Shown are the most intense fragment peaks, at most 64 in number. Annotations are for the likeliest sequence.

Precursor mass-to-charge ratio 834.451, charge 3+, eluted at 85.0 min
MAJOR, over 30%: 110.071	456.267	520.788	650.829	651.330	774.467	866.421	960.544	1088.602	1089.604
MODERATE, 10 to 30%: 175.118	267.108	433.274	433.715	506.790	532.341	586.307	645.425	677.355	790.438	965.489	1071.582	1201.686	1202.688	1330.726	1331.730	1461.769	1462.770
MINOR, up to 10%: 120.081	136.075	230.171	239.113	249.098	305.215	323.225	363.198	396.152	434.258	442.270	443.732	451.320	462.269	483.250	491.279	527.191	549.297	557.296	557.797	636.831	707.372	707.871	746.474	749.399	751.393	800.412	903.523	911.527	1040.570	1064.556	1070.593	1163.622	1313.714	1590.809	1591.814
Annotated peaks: y1 = 175.118, y3 = 363.198, y4 = 462.269, y5 = 549.297, y6 = 677.355, y7 = 790.438, y8 = 903.523, y9 = 960.544, y10 = 1088.602, y11 = 1201.686, y12 = 1330.726, y13 = 1461.769, y14 = 1590.809, b1 = 433.274, b2 = 532.341, b3 = 645.425, b4 = 774.467, b5 = 911.527, b5^2+ = 456.267, b6 = 1040.570, b6^2+ = 520.788, b7^2+ = 586.307, b8^2+ = 650.829, b9^2+ = 707.372, y10-18 = 1070.593, y10-17 = 1071.582, y12-17 = 1313.714, a4 = 746.474, int EH-28 = 239.113, int EH-18 = 249.098, int EH = 267.108, int EHE = 396.152, int EHEM = 527.191, imm H = 110.071, cleaved tag = 305.215, b8^2+ 13C = 651.330, b9^2+ 13C = 707.871, y10 13C = 1089.604, y11 13C = 1202.688, y12 13C = 1331.730, y13 13C = 1462.770, y14 13C = 1591.814
Candidate sequences:
#1 (tmtpro)-QVLEHEMEIQGLLQSVSTR [99%]
Modified residues: a TMTpro tag on the N-terminus
Matched intensity: 80%
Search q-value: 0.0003
Protein: Myomegalin (PDE4DIP, Q5VU43)
Position in protein: 637-655
Observed mass: 2500.331 Da
Residues whose order the peaks leave open: S17-T18

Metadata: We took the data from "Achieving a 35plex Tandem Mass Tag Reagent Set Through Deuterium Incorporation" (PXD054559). The sample material stems from Homo sapiens. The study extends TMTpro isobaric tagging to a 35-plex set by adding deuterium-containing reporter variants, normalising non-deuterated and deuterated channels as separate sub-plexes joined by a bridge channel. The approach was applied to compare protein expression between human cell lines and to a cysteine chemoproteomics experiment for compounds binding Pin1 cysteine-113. Sample conditions: material: cells. The proteins underwent trypsin digestion. Fragmented by HCD.